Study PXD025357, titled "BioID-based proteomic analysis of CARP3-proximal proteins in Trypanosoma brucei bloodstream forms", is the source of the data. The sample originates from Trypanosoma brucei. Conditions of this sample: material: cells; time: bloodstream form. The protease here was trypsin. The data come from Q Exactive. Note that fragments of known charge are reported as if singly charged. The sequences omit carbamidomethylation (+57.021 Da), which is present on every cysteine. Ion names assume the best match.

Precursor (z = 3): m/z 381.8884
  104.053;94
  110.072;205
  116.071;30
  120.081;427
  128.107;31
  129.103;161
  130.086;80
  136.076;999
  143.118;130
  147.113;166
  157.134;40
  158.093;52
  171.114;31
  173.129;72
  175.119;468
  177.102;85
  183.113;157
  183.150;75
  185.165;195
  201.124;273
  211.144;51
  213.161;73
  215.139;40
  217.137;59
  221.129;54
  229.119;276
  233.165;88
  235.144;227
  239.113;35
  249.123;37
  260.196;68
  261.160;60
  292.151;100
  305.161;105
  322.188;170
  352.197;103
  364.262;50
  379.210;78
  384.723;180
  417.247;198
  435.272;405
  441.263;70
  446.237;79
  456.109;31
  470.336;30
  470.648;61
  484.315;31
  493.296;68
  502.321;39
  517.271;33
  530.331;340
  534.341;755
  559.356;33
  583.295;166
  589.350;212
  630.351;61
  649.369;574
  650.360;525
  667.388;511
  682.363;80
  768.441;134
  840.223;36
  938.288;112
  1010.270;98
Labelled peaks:
175.12: y1 +R
417.25: y3 +LE
530.33: y4 +L
667.39: y5 +H
768.44: y6 +T
384.72: y6^2
441.26: y7^2 +L
158.09: y1-17
650.36: y5-17
235.14: a2
185.17: internal VL-28
213.16: internal VL
215.14: internal LT
239.11: internal TH
352.20: internal LTH
110.07: immonium H
136.08: immonium Y
Call: YVLTHLLER
Probability: 0.99
Modifications: none; Calculated mass: 1142.6448 Da; Intensity explained: 42%; Backbone bonds with an ion: 6 of 8; Protein: Dynein heavy chain, putative (Tb11.01.0390, Q384K3); Precursor neutral mass: 1142.643 Da